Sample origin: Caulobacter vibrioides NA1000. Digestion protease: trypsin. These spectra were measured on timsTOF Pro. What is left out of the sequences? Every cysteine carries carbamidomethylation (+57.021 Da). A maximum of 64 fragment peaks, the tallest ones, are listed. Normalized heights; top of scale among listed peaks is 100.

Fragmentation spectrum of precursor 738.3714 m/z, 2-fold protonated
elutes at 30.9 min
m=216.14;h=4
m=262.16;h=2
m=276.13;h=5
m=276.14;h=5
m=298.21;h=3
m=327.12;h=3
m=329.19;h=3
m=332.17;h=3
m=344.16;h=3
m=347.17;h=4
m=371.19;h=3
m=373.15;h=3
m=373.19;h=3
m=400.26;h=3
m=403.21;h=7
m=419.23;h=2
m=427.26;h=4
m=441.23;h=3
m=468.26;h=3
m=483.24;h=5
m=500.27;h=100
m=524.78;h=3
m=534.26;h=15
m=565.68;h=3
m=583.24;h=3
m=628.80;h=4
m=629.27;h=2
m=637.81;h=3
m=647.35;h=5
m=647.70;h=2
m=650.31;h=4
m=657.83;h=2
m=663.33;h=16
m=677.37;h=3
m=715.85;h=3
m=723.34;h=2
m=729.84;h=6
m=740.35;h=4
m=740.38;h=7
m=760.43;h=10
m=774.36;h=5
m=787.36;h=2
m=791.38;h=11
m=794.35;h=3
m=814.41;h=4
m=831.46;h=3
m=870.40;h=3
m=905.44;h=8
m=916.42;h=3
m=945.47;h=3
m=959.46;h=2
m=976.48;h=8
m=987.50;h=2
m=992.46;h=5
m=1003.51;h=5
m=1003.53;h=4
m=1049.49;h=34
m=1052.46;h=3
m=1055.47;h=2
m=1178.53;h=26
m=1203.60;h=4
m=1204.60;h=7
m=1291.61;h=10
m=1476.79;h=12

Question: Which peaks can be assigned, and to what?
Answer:
- y3 +PMR, 403.21
- y4 +P, 500.27
- y5 +Y, 663.33
- y6 +Q, 791.38
- y7 +N, 905.44
- y8 +S, 992.46
- y9 +G, 1049.49
- y10 +E, 1178.53
- y11 +I, 1291.61
- b3 +ALI, 298.21
- b4 +E, 427.26
- b9, 976.48
- y4-NH3, 483.24
- y6-NH3, 774.36
- y11-NH3++, 637.81
- b9-NH3, 959.46

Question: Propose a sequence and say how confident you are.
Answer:
1. ALIEGSNQYPPMR, 99%

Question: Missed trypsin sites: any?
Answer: It has none.

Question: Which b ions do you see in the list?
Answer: b3, b4 and b9.

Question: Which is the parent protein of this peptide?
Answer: Aspartate aminotransferase (CCNA_00775, A0A0H3C4K9), residues 49 to 61.